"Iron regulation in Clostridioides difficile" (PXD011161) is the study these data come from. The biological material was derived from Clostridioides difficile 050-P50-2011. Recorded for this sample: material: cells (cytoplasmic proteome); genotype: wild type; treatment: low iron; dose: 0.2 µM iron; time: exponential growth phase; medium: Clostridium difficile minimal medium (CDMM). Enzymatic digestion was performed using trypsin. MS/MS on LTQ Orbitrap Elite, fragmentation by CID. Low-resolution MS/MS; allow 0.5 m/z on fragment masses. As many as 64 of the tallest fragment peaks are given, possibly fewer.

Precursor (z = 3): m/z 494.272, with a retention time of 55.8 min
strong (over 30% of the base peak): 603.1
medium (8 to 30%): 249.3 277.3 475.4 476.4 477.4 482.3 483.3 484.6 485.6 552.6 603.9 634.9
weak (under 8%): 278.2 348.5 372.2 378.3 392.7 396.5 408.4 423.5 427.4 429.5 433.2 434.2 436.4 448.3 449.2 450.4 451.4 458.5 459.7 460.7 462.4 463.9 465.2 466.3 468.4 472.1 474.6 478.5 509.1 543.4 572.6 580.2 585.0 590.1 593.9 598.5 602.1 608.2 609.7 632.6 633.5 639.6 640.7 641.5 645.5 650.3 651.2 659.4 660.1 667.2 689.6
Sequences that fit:
* YLTSDIVGTLKDR (near certain)
Explained intensity: 33% | Measured neutral mass: 1479.794 Da | Residues the ladder does not order: Y1-L2, S4-R13
Fragment assignments: 249.3: a(2)+, 277.3: b(2)+, 378.3: b(3)+, 552.6: y(10)++, 603.1: y(11)++